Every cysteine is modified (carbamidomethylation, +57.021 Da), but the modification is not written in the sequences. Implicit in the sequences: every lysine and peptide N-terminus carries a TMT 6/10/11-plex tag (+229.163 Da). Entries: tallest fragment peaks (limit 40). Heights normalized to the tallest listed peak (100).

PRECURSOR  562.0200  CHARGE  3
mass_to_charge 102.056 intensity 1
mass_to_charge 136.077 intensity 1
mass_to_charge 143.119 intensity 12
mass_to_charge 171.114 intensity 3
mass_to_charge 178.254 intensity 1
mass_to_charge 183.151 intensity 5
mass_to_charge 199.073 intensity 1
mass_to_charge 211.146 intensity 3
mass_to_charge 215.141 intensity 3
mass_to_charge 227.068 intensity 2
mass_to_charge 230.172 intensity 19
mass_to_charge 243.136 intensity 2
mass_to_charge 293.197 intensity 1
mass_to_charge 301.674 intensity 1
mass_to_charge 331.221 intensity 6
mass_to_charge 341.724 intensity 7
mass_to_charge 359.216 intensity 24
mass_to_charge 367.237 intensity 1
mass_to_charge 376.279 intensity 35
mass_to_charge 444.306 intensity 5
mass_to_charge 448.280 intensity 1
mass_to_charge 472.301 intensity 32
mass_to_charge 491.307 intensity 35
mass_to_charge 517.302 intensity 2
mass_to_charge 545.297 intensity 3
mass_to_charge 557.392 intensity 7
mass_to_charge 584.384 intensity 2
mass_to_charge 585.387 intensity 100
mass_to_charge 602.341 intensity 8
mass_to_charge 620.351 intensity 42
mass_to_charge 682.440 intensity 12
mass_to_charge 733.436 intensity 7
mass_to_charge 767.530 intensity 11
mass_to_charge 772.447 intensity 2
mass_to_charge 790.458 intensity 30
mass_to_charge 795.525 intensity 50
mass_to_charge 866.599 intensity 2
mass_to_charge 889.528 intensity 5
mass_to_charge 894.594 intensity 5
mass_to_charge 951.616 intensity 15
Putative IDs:
- ELLPLVGLEDK - very high
Chemical formula: C72[13C]8H136N14[15N]2O22
Theoretical neutral mass: 1683.0224 Da
Precursor mass error: +9.3 ppm
Bond coverage: 10 of 10
Protein's organism: Desulfitobacterium hafniense
Neutral mass: 1683.038 Da
What each peak is:
m/z 376.279: y1
m/z 491.307: y2
m/z 620.351: y3
m/z 733.436: y4
m/z 790.458: y5
m/z 889.528: y6
m/z 359.216: b1
m/z 472.301: b2
m/z 585.387: b3
m/z 682.440: b4
m/z 795.525: b5
m/z 894.594: b6
m/z 951.616: b7
m/z 602.341: y3-H2O
m/z 301.674: y3-H2O 2+
m/z 772.447: y5-H2O
m/z 331.221: a1
m/z 444.306: a2
m/z 557.392: a3
m/z 767.530: a5
m/z 866.599: a6
m/z 143.119: internal GL-CO
m/z 171.114: internal GL
m/z 183.151: internal LP-CO
m/z 211.146: internal LP
m/z 215.141: internal LE-CO
m/z 243.136: internal LE
m/z 367.237: internal PLVG
m/z 102.056: Imm-E
m/z 230.172: cleaved tag

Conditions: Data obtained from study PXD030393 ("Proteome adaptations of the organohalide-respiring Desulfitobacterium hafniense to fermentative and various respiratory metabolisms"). Organism of origin: Desulfitobacterium hafniense DCB-2. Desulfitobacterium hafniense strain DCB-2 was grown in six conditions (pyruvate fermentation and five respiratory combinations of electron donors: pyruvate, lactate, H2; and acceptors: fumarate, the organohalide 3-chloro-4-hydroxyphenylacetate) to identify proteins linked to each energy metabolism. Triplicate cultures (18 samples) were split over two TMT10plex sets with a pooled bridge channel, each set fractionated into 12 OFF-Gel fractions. Recorded for this sample: strain: DCB-2; material: cells; extract: OFF-Gel peptide fraction; fraction: 01. For digestion, trypsin was used. The instrument was Orbitrap Fusion Lumos, and the fragmentation method was HCD.